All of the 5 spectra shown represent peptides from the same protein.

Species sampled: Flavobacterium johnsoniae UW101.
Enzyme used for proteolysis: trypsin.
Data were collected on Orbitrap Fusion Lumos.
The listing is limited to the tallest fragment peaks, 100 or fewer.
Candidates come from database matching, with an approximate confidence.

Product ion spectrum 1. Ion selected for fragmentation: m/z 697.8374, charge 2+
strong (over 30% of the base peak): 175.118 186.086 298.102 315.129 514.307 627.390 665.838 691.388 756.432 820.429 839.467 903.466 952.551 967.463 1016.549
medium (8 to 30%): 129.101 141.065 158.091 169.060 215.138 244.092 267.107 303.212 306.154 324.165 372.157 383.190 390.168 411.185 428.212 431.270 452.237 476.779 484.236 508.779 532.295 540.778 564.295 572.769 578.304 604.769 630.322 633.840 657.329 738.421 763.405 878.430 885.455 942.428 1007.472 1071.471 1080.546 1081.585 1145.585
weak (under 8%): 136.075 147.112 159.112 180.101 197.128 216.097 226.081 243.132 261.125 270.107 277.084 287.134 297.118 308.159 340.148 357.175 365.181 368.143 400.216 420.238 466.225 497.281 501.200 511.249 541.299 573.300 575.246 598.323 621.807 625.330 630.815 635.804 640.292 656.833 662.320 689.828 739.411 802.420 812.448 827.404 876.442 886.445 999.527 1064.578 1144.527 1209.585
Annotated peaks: 158.091 a2 | 169.060 b2-NH3 | 175.118 y1 | 186.086 b2 | 287.134 a3 | 297.118 b3-H2O | 298.102 b3-NH3 | 303.212 y2 | 315.129 b3 | 357.175 int(NEL) | 372.157 int(ELM[Oxidation]-H2O) | 390.168 int(ELM[Oxidation]) | 400.216 a4 | 411.185 b4-NH3 | 428.212 b4 | 431.270 y3 | 452.237 y7-CH4SO^2+ | 484.236 y7^2+ | 508.779 y8-CH4SO^2+ | 511.249 b5-CH4SO | 514.307 y4-CH4SO | 540.778 y8^2+ | 575.246 b5 | 578.304 y4 | 627.390 y5-CH4SO | 630.322 y10-CH4SO^2+ | 640.292 b6-CH4SO | 662.320 y10^2+ | 665.838 precursor-CH4SO^2+ | 691.388 y5 | 756.432 y6-CH4SO | 802.420 y6-H2O | 820.429 y6 | 903.466 y7-CH4SO | 967.463 y7 | 1016.549 y8-CH4SO | 1080.546 y8 | 1145.585 y9-CH4SO | 1209.585 y9
Match: ANELM[Oxidation]ELM[Oxidation]QKR
Certainty: 0.99
Runners-up: none in contention
Probably co-isolated: SVHEDGM[Oxidation]FLTSR, 2+, precursor 697.82. Ions: 324.165 b3 | 827.404 y7 | 942.428 y8 | 1071.471 y9

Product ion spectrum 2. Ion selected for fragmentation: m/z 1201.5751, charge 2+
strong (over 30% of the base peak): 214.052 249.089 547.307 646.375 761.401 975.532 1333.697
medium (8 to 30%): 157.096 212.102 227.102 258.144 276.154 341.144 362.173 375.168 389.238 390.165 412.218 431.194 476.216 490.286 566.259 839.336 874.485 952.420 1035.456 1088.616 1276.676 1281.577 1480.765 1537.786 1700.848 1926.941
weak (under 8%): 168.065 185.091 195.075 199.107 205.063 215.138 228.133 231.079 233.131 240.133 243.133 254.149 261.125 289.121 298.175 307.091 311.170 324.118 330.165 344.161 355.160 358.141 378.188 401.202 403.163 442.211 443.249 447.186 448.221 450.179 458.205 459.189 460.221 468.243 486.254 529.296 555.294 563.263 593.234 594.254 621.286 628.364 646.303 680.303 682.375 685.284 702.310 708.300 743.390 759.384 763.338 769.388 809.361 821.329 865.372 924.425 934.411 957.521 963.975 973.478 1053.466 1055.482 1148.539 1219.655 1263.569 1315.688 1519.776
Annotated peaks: 157.096 int(VG) | 185.091 b2-CH4SO | 199.107 int(PE-CO) | 212.102 int(NP) | 215.138 int(LT) | 227.102 int(PE) | 228.133 int(IN) | 231.079 b2-H2O | 233.131 int(M[Oxidation]I-CO) | 243.133 int(LE) | 249.089 b2 | 258.144 y2-H2O | 261.125 int(M[Oxidation]I) | 276.154 y2 | 298.175 b3-CH4SO | 330.165 int(TID) | 341.144 int(NPE) | 344.161 b3-H2O | 362.173 b3 | 375.168 int(M[Oxidation]IN) | 389.238 y3 | 390.165 int(PEY) | 401.202 int(GTLE) | 412.218 b4-CH4SO | 443.249 int(LTID) | 447.186 int(PEYG) | 448.221 a4 | 458.205 b4-H2O | 459.189 b4-NH3 | 476.216 b4 | 490.286 y4 | 529.296 y5-H2O | 547.307 y5 | 594.254 int(PEYGF) | 628.364 y6-H2O | 646.375 y6 | 685.284 b6-NH3 | 702.310 b6 | 743.390 y7-H2O | 761.401 y7 | 865.372 b7 | 874.485 y8 | 957.521 y9-H2O | 963.975 y18^2+ | 975.532 y9 | 1088.616 y10 | 1219.655 y11 | 1276.676 y12 | 1315.688 y13-H2O | 1333.697 y13 | 1480.765 y14 | 1519.776 y15-H2O | 1537.786 y15 | 1700.848 y16 | 1926.941 y18
Match: TM[Oxidation]INPEYGFGGMLTIDVGTLEK
Certainty: 0.99
Runners-up: none in contention

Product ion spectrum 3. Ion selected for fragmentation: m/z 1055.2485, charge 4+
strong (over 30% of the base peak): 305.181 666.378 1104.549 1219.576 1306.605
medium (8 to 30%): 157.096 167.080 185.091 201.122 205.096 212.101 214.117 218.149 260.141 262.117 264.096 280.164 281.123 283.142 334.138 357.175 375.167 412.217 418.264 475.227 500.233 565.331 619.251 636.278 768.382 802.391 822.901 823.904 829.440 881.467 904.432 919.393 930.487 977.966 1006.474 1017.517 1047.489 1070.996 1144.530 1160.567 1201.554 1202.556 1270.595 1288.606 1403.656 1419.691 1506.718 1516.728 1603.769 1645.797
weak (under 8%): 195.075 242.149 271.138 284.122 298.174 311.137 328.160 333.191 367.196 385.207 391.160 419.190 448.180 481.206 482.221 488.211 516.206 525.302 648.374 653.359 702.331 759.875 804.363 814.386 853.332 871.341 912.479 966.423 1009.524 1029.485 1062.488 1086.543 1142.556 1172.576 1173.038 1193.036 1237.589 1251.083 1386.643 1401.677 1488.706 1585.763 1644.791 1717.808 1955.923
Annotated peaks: 157.096 int(GV) | 167.080 int(PS-H2O) | 185.091 int(PS) | 201.122 y2-NH3 | 205.096 int(FG) | 212.101 int(NP) | 214.117 int(VN) | 218.149 y2 | 242.149 int(IQ) | 260.141 b2 | 262.117 int(FN) | 271.138 int(GVN) | 280.164 int(PSI-H2O) | 283.142 int(YF-CO) | 284.122 int(PAD) | 298.174 int(PSI) | 305.181 y3 | 311.137 int(YF) | 328.160 int(GGVN) | 334.138 int(FGE) | 357.175 int(IQD) | 375.167 b3 | 385.207 int(PSIS) | 391.160 int(GEFG) | 412.217 int(PADK) | 418.264 y4 | 481.206 int(FGEF) | 500.233 int(PSISD) | 525.302 int(PADKI) | 565.331 y5 | 619.251 b5-NH3 | 636.278 b5 | 653.359 int(PADKIQ) | 666.378 y6 | 702.331 b12^2+ | 802.391 y15^2+ | 804.363 b7 | 814.386 b14-NH3^2+ | 822.901 b14^2+ | 829.440 y7 | 904.432 b15^2+ | 912.479 y8-H2O | 919.393 b8 | 930.487 y8 | 977.966 b16^2+ | 1006.474 b17^2+ | 1017.517 y9 | 1029.485 b9-H2O | 1047.489 b9 | 1062.488 b18-NH3^2+ | 1070.996 b18^2+ | 1086.543 y10-H2O | 1104.549 y10 | 1142.556 b10-H2O | 1144.530 b19^2+ | 1160.567 b10 | 1173.038 b20^2+ | 1193.036 b21-NH3^2+ | 1201.554 b21^2+ | 1202.556 y11-NH3 | 1219.576 y11 | 1251.083 b22^2+ | 1288.606 y12-H2O | 1306.605 y12 | 1401.677 y13-H2O | 1403.656 b12 | 1419.691 y13 | 1488.706 y14-H2O | 1506.718 y14 | 1516.728 b13 | 1585.763 y15-H2O | 1603.769 y15 | 1644.791 b14 | 1645.797 b14 isotope | 1717.808 y16
Match: MKDFNPADKIQDLQYFGEFGGVNPSISDSSTYTFLSAK
Certainty: 0.99
Runners-up: none in contention

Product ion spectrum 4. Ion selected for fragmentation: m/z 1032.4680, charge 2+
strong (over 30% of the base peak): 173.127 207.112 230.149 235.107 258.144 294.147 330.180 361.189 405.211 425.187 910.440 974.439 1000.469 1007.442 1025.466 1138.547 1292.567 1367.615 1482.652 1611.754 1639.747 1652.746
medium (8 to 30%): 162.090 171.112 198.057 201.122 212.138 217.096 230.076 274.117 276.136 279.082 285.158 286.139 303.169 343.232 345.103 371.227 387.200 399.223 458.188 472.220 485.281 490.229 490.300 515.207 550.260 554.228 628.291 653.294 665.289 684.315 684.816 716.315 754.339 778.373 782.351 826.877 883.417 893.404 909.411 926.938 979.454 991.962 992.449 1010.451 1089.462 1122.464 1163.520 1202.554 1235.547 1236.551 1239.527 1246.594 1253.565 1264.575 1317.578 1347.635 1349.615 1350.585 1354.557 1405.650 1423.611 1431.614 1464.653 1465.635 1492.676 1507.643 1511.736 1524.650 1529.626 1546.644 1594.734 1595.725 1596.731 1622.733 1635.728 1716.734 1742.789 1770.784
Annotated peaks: 207.112 a2 | 217.096 b2-H2O | 230.149 y2-CH4SO | 235.107 b2 | 258.144 int(SIG) | 276.136 y2-H2O | 286.139 int(GLD) | 294.147 y2 | 330.180 b3-H2O | 345.103 int(DND) | 361.189 y3-CH4SO | 371.227 int(SIGL) | 387.200 b4-H2O | 399.223 int(IGLD) | 405.211 b4 | 425.187 y3 | 458.188 int(LDND) | 490.229 y4-CH4SO | 550.260 int(RTYE) | 554.228 y4 | 653.294 y5-CH4SO | 684.315 y11-CH4SO^2+ | 684.816 y11-CH4SO^2+ isotope | 716.315 y11^2+ | 754.339 y6-CH4SO | 910.440 y7-CH4SO | 974.439 y7 | 1000.469 precursor-CH4SO^2+ | 1025.466 y8-CH4SO | 1089.462 y8 | 1138.547 y9-CH4SO | 1202.554 y9 | 1246.594 b11 | 1317.578 y10 | 1347.635 b12 | 1367.615 y11-CH4SO | 1431.614 y11 | 1482.652 y12-CH4SO | 1529.626 y12-NH3 | 1546.644 y12 | 1595.725 y13-CH4SO | 1596.731 y13-CH4SO isotope | 1611.754 a14 | 1622.733 b14-NH3 | 1639.747 b14 | 1652.746 y14-CH4SO | 1716.734 y14 | 1742.789 a15 | 1770.784 b15
Match: FSIGLDNDIDRTYEMM[Oxidation]K
Certainty: 0.99
Runners-up: none in contention

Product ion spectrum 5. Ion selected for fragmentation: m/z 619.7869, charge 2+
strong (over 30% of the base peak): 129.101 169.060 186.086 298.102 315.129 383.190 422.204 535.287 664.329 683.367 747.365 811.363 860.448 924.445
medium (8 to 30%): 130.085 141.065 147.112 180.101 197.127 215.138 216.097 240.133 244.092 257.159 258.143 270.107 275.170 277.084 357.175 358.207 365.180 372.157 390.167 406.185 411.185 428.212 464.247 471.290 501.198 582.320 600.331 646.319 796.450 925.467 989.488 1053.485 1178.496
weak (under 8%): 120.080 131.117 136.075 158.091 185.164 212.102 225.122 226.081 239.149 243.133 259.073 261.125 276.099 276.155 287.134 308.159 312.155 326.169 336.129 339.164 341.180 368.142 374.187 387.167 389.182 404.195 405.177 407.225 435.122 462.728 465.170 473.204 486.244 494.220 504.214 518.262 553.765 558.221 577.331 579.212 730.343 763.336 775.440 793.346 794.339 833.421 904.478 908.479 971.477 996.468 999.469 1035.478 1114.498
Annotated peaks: 129.101 y1-H2O | 130.085 y1-NH3 | 147.112 y1 | 158.091 a2 | 169.060 b2-NH3 | 186.086 b2 | 215.138 int(EL-CO) | 216.097 int(NE-CO) | 225.122 int(EL-H2O) | 226.081 int(NE-H2O) | 243.133 int(EL) | 244.092 int(NE) | 257.159 y2-H2O | 258.143 y2-NH3 | 259.073 int(M[Oxidation]E-H2O) | 261.125 int(LM[Oxidation]) | 275.170 y2 | 276.099 int(M[Oxidation]Q) | 277.084 int(M[Oxidation]E) | 287.134 a3 | 298.102 b3-NH3 | 315.129 b3 | 339.164 int(NEL-H2O) | 357.175 int(NEL) | 358.207 y3-CH4SO | 372.157 int(ELM[Oxidation]-H2O) | 374.187 y6-CH4SO^2+ | 389.182 int(LM[Oxidation]Q) | 390.167 int(ELM[Oxidation]) | 404.195 y3-H2O | 405.177 y3-NH3 | 406.185 y6^2+ | 411.185 b4-NH3 | 422.204 y3 | 428.212 b4 | 462.728 y7^2+ | 471.290 y4-CH4SO | 518.262 y4-NH3 | 535.287 y4 | 558.221 b5-NH3 | 600.331 y5-CH4SO | 646.319 y5-H2O | 664.329 y5 | 747.365 y6-CH4SO | 793.346 y6-H2O | 794.339 y6-NH3 | 811.363 y6 | 860.448 y7-CH4SO | 924.445 y7 | 989.488 y8-CH4SO | 1035.478 y8-H2O | 1053.485 y8
Match: ANELM[Oxidation]ELM[Oxidation]QK
Certainty: 0.99
Runners-up: none in contention

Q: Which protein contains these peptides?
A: Cystathionine gamma-synthase (Fjoh_2131, A5FI08).

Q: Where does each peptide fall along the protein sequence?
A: MKDFNPADKIQDLQYFGEFGGVNPSISDSSTYTFLSAK (1-38), TMINPEYGFGGMLTIDVGTLEK (299-320), ANELMELMQK (321-330), ANELMELMQKR (321-331), FSIGLDNDIDRTYEMMK (375-391).

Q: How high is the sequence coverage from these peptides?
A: Out of 414 residues, 88; that is 21%.